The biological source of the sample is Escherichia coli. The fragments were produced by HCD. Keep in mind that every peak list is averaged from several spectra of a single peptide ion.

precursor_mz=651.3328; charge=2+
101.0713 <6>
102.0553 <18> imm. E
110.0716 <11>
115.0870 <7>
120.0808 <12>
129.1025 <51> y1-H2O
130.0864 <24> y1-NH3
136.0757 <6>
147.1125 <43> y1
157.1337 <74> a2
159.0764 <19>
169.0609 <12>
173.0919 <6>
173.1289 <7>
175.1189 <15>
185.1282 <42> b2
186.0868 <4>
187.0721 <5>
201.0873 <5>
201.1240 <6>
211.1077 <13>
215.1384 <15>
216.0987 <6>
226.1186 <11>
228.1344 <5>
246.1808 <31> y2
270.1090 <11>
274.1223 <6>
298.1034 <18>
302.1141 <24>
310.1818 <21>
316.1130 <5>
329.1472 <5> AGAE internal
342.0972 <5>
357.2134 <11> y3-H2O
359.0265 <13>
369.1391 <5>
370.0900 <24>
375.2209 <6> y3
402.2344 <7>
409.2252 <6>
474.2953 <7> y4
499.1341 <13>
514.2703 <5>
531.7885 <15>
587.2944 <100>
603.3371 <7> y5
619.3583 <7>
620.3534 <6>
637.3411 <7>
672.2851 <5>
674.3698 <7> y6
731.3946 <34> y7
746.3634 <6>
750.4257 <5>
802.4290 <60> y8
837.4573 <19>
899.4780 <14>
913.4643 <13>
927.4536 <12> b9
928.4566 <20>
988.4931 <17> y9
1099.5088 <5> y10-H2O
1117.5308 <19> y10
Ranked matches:
* ALEE[+57.0215]AGAEVEVK: probable, 85%
* ALE[+57.0215]EAGAEVEVK: unlikely, 15%
Monoisotopic mass: 1300.6511 Da
Intensity explained: 46%
Cleavages seen: 10 of 11
Protein: Large ribosomal subunit protein bL12 (rplL, P0A7K2)
Residues the ladder does not order: A1-L2